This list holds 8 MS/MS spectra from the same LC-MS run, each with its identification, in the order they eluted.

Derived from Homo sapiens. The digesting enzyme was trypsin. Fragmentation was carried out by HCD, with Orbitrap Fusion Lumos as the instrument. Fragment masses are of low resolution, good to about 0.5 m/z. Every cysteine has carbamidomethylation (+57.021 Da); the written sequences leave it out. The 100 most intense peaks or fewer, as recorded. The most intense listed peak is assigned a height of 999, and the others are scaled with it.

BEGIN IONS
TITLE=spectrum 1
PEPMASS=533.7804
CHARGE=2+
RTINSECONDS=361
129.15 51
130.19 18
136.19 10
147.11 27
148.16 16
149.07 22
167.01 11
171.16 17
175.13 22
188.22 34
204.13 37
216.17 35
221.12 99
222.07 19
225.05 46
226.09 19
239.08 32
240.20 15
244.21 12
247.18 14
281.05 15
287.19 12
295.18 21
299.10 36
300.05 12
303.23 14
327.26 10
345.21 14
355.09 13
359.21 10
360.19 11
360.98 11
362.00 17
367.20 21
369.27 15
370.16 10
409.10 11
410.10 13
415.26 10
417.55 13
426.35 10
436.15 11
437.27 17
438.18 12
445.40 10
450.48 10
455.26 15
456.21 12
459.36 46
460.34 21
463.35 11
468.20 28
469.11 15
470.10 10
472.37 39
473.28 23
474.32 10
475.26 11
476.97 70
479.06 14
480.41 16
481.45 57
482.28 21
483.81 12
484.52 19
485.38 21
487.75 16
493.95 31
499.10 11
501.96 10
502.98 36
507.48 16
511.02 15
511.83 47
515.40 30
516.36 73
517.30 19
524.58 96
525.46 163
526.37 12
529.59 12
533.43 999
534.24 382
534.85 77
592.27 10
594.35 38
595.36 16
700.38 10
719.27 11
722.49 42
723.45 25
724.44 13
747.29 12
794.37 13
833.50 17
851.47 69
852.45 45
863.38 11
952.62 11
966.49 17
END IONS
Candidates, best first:
1) NTEKLNYGK [99%]
Modifications: none
Elemental formula: C46H75N13O16
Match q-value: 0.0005
Peak labels:
| m/z | ion |
|---|---|
| 524.58 | prec-H2O(2+) |
| 476.97 | y8(2+) |
| 851.47 | y7 |
| 481.45 | y4 |
| 129.15 | y1-H2O |
| 852.45 | y7 iso1 |
| 722.49 | y6 |
| 594.35 | y5 |
| 204.13 | y2 |
| 216.17 | b2 |
| 188.22 | a2 |
| 147.11 | y1 |
| 723.45 | y6 iso1 |
| 482.28 | y4 iso1 |
| 367.20 | y3 |
| 833.50 | y7-H2O |
| 362.00 | y6(2+) |
| 595.36 | y5 iso1 |
| 455.26 | b4-H2O |
| 345.21 | b3 |
| 952.62 | y8 |
| 863.38 | b7 |
| 327.26 | b3-H2O |
| 426.35 | y7(2+) |
| 700.38 | b6 |
| 136.19 | imm. Y |

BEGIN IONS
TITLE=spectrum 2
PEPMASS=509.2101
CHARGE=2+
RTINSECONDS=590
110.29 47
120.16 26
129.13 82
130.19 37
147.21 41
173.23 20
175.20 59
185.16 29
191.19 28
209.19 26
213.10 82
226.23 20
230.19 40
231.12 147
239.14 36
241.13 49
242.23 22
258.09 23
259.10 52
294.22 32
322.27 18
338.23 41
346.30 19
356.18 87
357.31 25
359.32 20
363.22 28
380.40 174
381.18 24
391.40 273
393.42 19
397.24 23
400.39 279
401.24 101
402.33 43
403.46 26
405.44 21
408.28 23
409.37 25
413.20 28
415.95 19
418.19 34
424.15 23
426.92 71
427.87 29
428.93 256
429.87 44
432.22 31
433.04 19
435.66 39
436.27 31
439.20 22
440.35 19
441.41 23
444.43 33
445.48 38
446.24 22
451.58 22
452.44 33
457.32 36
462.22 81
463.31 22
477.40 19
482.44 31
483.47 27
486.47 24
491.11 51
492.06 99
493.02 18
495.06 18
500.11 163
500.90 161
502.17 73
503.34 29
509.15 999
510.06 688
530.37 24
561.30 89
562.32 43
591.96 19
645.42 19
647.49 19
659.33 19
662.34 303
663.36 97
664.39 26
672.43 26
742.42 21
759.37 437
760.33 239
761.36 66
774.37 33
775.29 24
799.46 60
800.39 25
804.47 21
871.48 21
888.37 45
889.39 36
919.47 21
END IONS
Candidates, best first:
1) EENEDPER [95%]
Modifications: none
Elemental formula: C39H60N12O20
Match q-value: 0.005
Peak labels:
| m/z | ion |
|---|---|
| 759.37 | y6 |
| 760.33 | y6 iso1 |
| 380.40 | y6(2+) |
| 500.11 | prec-H2O(2+) |
| 231.12 | a2 |
| 356.18 | b3-NH3 |
| 502.17 | b4 |
| 175.20 | y1 |
| 259.10 | b2 |
| 241.13 | b2-H2O |
| 888.37 | y7 |
| 503.34 | b4 iso1 |
| 357.31 | b3-NH3 iso1 |
| 645.42 | y5 |

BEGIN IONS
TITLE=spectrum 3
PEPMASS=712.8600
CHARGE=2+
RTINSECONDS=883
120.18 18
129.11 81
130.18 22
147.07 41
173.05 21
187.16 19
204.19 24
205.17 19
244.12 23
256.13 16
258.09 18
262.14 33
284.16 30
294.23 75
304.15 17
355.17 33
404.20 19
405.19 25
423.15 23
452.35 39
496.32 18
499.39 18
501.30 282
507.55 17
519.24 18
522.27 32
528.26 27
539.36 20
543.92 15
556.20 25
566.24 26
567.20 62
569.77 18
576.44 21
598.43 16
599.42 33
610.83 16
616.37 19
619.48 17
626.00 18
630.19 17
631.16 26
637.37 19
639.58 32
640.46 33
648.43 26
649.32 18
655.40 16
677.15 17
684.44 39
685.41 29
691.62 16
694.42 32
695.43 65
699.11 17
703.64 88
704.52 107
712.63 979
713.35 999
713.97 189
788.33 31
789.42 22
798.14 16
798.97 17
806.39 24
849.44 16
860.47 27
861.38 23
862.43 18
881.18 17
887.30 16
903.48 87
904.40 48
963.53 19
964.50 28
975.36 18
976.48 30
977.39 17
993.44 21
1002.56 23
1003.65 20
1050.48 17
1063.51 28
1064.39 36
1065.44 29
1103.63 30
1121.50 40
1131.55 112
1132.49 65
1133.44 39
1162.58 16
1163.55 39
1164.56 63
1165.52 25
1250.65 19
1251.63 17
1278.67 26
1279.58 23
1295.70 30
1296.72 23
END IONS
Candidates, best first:
1) FRKGSPDDVEFK [99%]
Modifications: none
Elemental formula: C64H97N17O20
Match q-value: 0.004
Peak labels:
| m/z | ion |
|---|---|
| 1131.55 | b10 |
| 703.64 | prec-H2O(2+) |
| 903.48 | b8 |
| 129.11 | y1-H2O |
| 294.23 | y2 |
| 1132.49 | b10 iso1 |
| 904.40 | b8 iso1 |
| 147.07 | y1 |
| 1121.50 | y10 |
| 452.35 | b8(2+) |
| 522.27 | y4 |
| 639.58 | y11(2+) |
| 788.33 | b7 |
| 976.48 | y9-NH3 |
| 1278.67 | b11 |
| 566.24 | b10(2+) |
| 405.19 | y3-H2O |
| 1002.56 | b9 |
| 1279.58 | b11 iso1 |
| 423.15 | y3 |
| 576.44 | b5 |
| 993.44 | y9 |
| 637.37 | y5 |
| 404.20 | a3 |
| 1250.65 | a11 |
| 975.36 | y9-H2O |
| 977.39 | y9-NH3 iso1 |
| 304.15 | b2 |
| 655.40 | b6-H2O |
| 849.44 | y7 |

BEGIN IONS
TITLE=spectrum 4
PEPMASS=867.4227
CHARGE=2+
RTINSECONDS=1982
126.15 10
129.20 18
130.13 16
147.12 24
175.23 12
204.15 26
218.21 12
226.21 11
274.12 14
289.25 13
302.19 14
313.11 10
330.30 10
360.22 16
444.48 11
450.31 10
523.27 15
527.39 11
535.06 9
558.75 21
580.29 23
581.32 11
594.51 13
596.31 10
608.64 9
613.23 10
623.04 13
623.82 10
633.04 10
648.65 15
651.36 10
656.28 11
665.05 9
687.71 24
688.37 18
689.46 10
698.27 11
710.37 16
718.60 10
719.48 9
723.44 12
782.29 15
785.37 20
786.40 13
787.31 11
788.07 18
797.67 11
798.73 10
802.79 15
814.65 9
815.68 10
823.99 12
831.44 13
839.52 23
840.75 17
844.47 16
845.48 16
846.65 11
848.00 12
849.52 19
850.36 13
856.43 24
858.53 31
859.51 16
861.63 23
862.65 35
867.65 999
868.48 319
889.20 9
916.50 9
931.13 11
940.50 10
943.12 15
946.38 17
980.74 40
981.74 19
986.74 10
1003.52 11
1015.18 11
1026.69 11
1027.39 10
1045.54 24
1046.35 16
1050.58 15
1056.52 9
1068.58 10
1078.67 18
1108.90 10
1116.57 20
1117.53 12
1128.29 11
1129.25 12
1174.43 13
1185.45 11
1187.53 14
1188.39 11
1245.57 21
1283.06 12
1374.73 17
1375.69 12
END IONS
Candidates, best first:
1) LRSAVEEMEAEEAAAK [99%]
Modifications: none
Elemental formula: C71H120N20O28S
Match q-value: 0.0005
Peak labels:
| m/z | ion |
|---|---|
| 858.53 | prec-H2O(2+) |
| 1045.54 | b9 |
| 147.12 | y1 |
| 1245.57 | b11 |
| 785.37 | b7 |
| 1116.57 | b10 |
| 1078.67 | y10 |
| 1374.73 | b12 |
| 1046.35 | b9 iso1 |
| 360.22 | y4 |
| 289.25 | y3 |
| 786.40 | b7 iso1 |
| 1375.69 | b12 iso1 |
| 218.21 | y2 |
| 1117.53 | b10 iso1 |
| 723.44 | b13(2+) |
| 656.28 | b6 |
| 527.39 | b5 |
| 916.50 | b8 |

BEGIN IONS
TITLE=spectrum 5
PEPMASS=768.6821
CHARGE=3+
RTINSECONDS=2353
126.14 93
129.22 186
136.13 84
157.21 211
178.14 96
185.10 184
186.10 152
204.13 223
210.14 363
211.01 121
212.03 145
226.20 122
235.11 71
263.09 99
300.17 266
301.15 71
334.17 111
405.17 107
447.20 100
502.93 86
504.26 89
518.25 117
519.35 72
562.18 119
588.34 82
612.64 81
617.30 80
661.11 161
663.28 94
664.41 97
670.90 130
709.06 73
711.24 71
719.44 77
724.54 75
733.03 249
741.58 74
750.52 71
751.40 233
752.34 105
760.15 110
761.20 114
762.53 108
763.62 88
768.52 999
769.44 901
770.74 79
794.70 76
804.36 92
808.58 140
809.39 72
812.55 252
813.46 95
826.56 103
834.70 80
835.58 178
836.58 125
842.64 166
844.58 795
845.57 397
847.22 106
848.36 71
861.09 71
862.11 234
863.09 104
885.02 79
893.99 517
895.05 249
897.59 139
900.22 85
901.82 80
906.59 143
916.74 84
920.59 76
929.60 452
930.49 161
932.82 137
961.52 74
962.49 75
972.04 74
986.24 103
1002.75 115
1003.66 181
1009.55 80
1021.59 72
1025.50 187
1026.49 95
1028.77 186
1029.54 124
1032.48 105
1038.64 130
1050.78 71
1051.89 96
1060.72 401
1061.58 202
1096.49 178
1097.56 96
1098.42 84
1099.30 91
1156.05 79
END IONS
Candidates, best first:
1) ALDFAVGEYNKASNDM[+15.9949]YHSR [99%]
Modifications: oxidation on M16
Elemental formula: C99H146N28O34S
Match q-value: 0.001
Peak labels:
| m/z | ion |
|---|---|
| 844.58 | y14(2+) |
| 893.99 | y15(2+) |
| 929.60 | y16(2+) |
| 1060.72 | y18(2+) |
| 300.17 | b3 |
| 751.40 | y12(2+) |
| 157.21 | a2 or y1-H2O |
| 1025.50 | y8 |
| 185.10 | b2 |
| 1096.49 | y9 |
| 562.18 | y4 |
| 518.25 | b5 |
| 447.20 | b4 |
| 1097.56 | y9 iso1 |
| 1026.49 | y8 iso1 |
| 136.13 | imm. Y |
| 617.30 | b6 |

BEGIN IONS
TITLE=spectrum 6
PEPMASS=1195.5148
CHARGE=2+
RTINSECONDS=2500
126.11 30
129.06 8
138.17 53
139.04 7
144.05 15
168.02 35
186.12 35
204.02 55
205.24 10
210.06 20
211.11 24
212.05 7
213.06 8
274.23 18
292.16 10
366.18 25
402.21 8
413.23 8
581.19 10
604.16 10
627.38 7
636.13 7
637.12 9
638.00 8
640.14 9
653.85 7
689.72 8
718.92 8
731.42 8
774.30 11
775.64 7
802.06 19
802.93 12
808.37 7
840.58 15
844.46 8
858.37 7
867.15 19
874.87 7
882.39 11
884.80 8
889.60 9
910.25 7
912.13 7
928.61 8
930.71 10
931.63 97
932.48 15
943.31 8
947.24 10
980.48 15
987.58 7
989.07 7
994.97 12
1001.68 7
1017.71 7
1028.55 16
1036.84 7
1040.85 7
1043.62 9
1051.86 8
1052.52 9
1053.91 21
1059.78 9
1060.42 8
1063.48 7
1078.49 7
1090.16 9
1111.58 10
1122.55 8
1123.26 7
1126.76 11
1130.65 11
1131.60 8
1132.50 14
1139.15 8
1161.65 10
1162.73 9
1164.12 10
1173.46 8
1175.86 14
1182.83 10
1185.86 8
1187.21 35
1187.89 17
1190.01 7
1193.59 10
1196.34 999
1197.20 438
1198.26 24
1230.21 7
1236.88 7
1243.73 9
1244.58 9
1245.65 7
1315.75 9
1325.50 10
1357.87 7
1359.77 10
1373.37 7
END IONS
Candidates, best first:
1) VGEEDEEAAEAEAEAEEAERAR [98%]
Modifications: none
Elemental formula: C94H148N28O45
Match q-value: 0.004
Peak labels:
| m/z | ion |
|---|---|
| 931.63 | y8 |
| 802.06 | y15(2+) |
| 932.48 | y8 iso1 |
| 1130.65 | b11 |
| 402.21 | y3 |
| 129.06 | a2 |
| 731.42 | y6 |
| 1060.42 | y9 |

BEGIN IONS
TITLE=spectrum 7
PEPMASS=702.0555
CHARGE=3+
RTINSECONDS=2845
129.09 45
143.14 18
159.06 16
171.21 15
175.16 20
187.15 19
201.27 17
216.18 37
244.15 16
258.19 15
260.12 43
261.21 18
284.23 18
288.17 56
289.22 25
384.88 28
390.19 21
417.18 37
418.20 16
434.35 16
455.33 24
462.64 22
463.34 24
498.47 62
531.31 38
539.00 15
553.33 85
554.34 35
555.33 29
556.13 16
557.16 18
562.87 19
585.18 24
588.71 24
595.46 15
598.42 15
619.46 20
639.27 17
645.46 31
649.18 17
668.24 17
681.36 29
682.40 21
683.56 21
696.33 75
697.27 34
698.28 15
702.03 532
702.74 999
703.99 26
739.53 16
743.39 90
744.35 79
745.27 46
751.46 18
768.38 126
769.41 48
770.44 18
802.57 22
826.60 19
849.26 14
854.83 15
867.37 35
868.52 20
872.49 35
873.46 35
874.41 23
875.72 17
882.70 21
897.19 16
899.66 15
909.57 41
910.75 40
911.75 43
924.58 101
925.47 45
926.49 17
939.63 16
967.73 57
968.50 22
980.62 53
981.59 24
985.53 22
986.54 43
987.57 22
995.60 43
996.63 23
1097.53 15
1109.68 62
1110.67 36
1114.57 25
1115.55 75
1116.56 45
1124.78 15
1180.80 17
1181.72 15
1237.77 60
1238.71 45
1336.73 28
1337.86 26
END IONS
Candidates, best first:
1) GILALRDVAAEAGVSKYTGGR [99%]
Modifications: none
Elemental formula: C91H154N28O29
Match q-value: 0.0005
Peak labels:
| m/z | ion |
|---|---|
| 768.38 | y7 |
| 924.58 | y9 |
| 553.33 | y5 |
| 696.33 | prec-H2O(3+) |
| 1109.68 | b11 |
| 498.47 | y10(2+) |
| 1237.77 | b13 |
| 967.73 | y19(2+) |
| 980.62 | b10 |
| 769.41 | y7 iso1 |
| 925.47 | y9 iso1 |
| 1238.71 | b13 iso1 |
| 995.60 | y10 |
| 909.57 | b9 |
| 1110.67 | b11 iso1 |
| 554.34 | y5 iso1 |
| 681.36 | y6 |
| 384.88 | y7(2+) |
| 1336.73 | b14 |
| 1337.86 | b14 iso1 |
| 289.22 | y3 |
| 455.33 | b9(2+) |
| 981.59 | b10 iso1 |
| 996.63 | y10 iso1 |
| 683.56 | y14(2+) |
| 390.19 | y4 |
| 619.46 | b13(2+) |
| 175.16 | y1 |
| 562.87 | y11(2+) |
| 143.14 | a2 |
| 751.46 | y7-NH3 |
| 284.23 | b3 |
| 875.72 | y17(2+) |
| 1180.80 | b12 |
| 739.53 | b7 |
| 434.35 | y8(2+) |
| 598.42 | y12(2+) |
| 1181.72 | b12 iso1 |
| 899.66 | b18-H2O(2+) |
| 171.21 | b2 |

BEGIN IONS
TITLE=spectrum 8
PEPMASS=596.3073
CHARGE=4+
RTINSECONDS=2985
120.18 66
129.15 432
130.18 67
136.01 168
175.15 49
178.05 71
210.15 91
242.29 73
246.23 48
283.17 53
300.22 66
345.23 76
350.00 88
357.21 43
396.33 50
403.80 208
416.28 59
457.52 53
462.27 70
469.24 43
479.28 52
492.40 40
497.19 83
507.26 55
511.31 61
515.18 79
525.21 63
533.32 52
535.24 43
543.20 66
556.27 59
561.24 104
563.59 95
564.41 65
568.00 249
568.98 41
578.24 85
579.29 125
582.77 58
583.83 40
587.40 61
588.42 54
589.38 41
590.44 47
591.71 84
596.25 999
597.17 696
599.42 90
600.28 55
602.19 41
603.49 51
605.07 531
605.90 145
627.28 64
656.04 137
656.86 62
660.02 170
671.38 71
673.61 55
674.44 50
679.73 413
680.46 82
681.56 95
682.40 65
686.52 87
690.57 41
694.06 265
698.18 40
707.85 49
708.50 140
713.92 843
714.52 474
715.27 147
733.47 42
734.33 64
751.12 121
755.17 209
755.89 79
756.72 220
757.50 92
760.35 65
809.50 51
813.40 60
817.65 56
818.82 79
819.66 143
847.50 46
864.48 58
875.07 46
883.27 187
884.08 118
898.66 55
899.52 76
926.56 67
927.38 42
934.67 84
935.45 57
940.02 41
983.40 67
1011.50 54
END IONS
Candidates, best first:
1) LKCLAYDFYPGKIDVHWTR [99%]
Modifications: only the fixed ones
Elemental formula: C112H164N28O28S
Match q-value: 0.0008
Peak labels:
| m/z | ion |
|---|---|
| 605.07 | y10(2+) |
| 714.52 | y17(3+) |
| 403.80 | y10(3+) |
| 136.01 | imm. Y |
| 656.04 | b11-H2O(2+) |
| 751.12 | y12-H2O(2+) or y18-H2O(3+) |
| 599.42 | y4 |
| 686.52 | y11(2+) |
| 934.67 | y15(2+) |
| 497.19 | b4-H2O or b8-H2O(2+) |
| 680.46 | y5-H2O |
| 515.18 | b4 |
| 242.29 | b2 |
| 462.27 | y3 |
| 926.56 | y7 |
| 120.18 | imm. F |
| 813.40 | y6 |
| 864.48 | b7 |
| 817.65 | y13(2+) |
| 1011.50 | b8 |
| 175.15 | y1 |
| 927.38 | y7 iso1 |